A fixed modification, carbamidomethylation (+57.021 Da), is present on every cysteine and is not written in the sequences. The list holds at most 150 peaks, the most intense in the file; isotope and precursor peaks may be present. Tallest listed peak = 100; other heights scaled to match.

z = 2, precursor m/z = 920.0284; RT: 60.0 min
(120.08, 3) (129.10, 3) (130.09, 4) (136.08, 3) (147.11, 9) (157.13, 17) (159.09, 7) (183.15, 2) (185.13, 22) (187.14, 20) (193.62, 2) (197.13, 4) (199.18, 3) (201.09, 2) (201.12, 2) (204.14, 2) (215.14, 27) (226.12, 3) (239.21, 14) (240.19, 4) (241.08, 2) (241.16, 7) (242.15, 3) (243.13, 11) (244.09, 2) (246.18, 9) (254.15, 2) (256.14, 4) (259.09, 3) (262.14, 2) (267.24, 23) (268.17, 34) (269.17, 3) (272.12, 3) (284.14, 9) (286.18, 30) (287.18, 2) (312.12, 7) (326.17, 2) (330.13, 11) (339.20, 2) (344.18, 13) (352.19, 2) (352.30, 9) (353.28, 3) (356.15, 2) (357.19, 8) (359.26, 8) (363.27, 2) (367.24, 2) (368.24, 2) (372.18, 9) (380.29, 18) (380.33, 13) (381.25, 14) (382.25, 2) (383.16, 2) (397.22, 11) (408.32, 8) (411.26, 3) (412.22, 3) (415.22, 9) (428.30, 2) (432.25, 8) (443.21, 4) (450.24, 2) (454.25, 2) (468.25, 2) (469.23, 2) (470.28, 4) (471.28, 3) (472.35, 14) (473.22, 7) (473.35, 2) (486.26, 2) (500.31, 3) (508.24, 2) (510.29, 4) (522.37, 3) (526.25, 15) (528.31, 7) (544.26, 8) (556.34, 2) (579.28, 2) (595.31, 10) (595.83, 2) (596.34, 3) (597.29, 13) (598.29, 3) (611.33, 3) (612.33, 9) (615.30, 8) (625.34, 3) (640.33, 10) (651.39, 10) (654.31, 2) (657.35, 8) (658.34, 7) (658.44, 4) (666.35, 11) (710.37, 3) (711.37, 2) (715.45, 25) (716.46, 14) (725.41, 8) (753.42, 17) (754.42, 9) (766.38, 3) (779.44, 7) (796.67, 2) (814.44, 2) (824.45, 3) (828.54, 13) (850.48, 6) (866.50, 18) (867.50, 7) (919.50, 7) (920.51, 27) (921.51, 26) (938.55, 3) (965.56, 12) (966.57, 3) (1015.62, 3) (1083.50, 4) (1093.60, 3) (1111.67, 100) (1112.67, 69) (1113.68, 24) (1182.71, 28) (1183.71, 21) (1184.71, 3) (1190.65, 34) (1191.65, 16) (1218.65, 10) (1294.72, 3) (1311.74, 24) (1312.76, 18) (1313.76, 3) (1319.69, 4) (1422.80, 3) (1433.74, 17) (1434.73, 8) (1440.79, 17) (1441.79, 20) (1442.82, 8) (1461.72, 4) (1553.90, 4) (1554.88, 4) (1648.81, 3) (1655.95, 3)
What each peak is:
147.11  y1
246.18  y2
359.26  y3
472.35  y4
715.45  y6
828.54  y7
1111.67  y9
556.34  y9++
1182.71  y10
1311.74  y11
1440.79  y12
185.13  b2
286.18  b3
528.31  b5
657.35  b6
129.10  y1-H2O
130.09  y1-NH3
1294.72  y11-NH3
1422.80  y12-H2O
268.17  b3-H2O
381.25  b4-H2O
510.29  b5-H2O
710.37  b7-H2O
157.13  a2
500.31  a5
187.14  internal IT-CO
197.13  internal IT-H2O
201.09  internal EA
215.14  internal IT
241.08  internal EE-H2O
243.13  internal LE
256.14  internal PW-CO
259.09  internal EE
284.14  internal PW
312.12  internal EEA-H2O
326.17  internal TLE-H2O
330.13  internal EEA
344.18  internal TLE
357.19  internal WLG
372.18  internal LEE
443.21  internal LEEA
454.25  internal PWLG
470.28  internal LGWL
473.22  internal TLEE
640.33  internal PWLGW
753.42  internal PWLGWL
159.09  Imm-W
269.17  b3-H2O iso1
287.18  b3 iso1
382.25  b4-H2O iso1
473.35  y4 iso1
711.37  b7-H2O iso1
716.46  y6 iso1
754.42  internal PWLGWL iso1
1112.67  y9 iso1
1113.68  y9 iso2
1183.71  y10 iso1
1184.71  y10 iso2
1441.79  y12 iso1
Matches:
- AITLEEAPWLGWLLVK: confident
Mods: none
Calculated monoisotopic mass: 1838.0342 Da
Error: +4.4 ppm
Explained intensity: 56%
Bond coverage: 12 of 15
From protein: Acyl-CoA:lysophosphatidylglycerol acyltransferase 1 (LPGAT1, Q92604)
Precursor neutral mass: 1838.042 Da

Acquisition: The sample material stems from Homo sapiens. Protein cleavage by trypsin. Frag. method: HCD.